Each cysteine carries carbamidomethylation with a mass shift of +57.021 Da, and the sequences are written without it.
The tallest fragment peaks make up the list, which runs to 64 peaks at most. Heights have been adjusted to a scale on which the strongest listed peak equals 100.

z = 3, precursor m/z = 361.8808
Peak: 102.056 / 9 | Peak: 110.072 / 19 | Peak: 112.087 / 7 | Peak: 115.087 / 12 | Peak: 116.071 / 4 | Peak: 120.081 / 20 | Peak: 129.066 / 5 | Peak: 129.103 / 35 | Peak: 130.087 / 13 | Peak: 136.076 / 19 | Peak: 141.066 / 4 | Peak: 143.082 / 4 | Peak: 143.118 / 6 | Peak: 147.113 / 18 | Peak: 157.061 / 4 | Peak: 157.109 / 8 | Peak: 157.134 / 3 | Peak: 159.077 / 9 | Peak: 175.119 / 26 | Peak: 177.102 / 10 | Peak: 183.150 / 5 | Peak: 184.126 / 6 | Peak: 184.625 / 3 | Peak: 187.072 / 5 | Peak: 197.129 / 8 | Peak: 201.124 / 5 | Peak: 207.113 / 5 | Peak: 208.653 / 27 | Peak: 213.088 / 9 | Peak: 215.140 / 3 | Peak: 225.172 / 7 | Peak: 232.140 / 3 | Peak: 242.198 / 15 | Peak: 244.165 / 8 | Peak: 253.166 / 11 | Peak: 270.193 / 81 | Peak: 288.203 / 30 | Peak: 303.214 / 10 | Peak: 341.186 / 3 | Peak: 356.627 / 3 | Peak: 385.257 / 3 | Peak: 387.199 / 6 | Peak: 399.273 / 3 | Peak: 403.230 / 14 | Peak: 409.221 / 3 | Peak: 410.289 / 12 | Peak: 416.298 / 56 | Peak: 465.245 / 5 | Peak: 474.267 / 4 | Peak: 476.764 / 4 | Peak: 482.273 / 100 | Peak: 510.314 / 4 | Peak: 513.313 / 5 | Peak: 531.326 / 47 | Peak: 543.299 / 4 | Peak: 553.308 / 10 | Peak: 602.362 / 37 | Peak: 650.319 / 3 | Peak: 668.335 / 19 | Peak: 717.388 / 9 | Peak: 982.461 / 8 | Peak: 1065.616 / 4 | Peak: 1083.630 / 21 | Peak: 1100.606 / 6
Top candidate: RLPDADLRK [confident]
Chemical formula: C46H82N16O14
Precursor error: +0.9 ppm
Share of listed intensity explained: 67%
Protein: EF-hand domain-containing protein (Tb03.28C22.730, Q57WB3)
Taxon: Trypanosoma brucei
Observed mass: 1082.621 Da
Explained peaks:
112.087: imm R-NH3
129.103: y1-H2O
130.087: y1-NH3
147.113: y1
159.077: internal DA-CO
175.119: b3-H2O++
184.126: b3++
187.072: internal DA
208.653: y3++
213.088: internal PD
242.198: a2
253.166: b2-NH3
270.193: b2
303.214: y2
399.273: y3-NH3
416.298: y3
465.245: b4-NH3
482.273: b4
513.313: y4-H2O
531.326: y4
553.308: b5
602.362: y5
668.335: b6
717.388: y6
1083.630: p

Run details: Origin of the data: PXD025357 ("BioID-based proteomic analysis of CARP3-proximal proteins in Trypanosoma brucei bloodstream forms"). The material is from Trypanosoma brucei. The study asks which proteins lie close to the flagellar tip protein CARP3, which is needed for social motility and tsetse fly salivary gland colonization in Trypanosoma brucei. Enzymatic digestion was performed using trypsin. Data acquired on Q Exactive. The software merged each recognised isotope cluster into one peak at charge 1.